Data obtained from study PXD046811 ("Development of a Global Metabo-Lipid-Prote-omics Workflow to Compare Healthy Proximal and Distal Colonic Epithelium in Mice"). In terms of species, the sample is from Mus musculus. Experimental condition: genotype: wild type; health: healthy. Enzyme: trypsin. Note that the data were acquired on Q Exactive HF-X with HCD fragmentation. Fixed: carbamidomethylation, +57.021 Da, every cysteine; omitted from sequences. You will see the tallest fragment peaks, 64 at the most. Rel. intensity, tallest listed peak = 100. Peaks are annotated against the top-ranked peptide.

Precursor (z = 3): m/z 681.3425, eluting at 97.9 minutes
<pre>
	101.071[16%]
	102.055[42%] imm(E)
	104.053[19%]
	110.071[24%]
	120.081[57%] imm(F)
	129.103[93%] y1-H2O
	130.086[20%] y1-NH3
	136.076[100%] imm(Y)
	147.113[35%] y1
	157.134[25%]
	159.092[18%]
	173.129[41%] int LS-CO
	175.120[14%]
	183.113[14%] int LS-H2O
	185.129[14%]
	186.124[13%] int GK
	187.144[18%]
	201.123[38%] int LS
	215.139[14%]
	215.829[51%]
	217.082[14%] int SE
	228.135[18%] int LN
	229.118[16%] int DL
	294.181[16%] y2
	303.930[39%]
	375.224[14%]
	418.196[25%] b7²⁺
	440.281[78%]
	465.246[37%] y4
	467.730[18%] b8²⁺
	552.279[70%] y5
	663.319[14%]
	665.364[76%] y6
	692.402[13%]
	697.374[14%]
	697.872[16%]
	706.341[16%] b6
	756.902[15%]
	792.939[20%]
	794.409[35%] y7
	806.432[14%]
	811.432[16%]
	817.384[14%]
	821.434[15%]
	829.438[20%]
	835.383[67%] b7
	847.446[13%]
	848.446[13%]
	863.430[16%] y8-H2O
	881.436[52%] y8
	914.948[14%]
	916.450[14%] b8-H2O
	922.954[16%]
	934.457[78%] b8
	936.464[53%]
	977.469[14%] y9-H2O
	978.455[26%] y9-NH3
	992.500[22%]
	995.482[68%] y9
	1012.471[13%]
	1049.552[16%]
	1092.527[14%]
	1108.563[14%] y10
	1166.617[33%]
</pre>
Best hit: YGKDLEEVLNSELSGNFK
Estimated probability: 99%
Calculated monoisotopic mass: 2041.0004 Da
Error: +2.6 ppm
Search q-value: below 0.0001
From protein: Annexin A13 (Anxa13, Q99JG3)
Protein positions: 61-78
Residues whose order the peaks leave open: Y1-E6, G15-N16
Likely interfering peptide: KLGGSLADSYLDEGFLLDK (3+), giving y3 375.224, y6 692.402, b9 829.438, y8 936.464, b10 992.500, y9 1049.552